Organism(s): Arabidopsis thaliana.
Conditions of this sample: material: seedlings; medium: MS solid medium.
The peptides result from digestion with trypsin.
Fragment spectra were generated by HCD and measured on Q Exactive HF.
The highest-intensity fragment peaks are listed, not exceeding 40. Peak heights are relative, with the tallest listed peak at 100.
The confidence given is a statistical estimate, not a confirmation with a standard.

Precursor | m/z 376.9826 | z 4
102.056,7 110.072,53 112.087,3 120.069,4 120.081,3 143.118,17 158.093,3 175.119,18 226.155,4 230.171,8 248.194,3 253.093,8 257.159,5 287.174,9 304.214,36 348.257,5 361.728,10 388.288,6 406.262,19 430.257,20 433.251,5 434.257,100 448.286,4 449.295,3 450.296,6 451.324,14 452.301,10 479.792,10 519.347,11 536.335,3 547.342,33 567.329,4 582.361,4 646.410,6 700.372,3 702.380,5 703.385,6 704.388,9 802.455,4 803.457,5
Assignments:
m/z 175.12: y1 +R
m/z 304.21: y2^2 +K(tmtpro)
m/z 361.73: y3^2 +D
m/z 430.26: y4^2 +H
m/z 287.17: y4^3
m/z 479.79: y5^2 +V
m/z 536.34: y6^2 +I
m/z 434.26: b1 +(tmtpro)-E
m/z 547.34: b2 +I
m/z 646.41: b3 +V
m/z 158.09: y1-17
m/z 406.26: a1
m/z 519.35: a2
m/z 253.09: internal HD
m/z 102.06: immonium E
m/z 110.07: immonium H
m/z 112.09: immonium R-17
Top candidate: (tmtpro)-EIVHDK(tmtpro)R
P(correct): 0.99
Formula: C54[13C]14H115N15[15N]4O18; Error: -0.4 ppm; Matched intensity: 72%; Bonds covered: 6 of 6; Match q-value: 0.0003; Precursor neutral mass: 1503.901 Da; Stretches of unproven order: none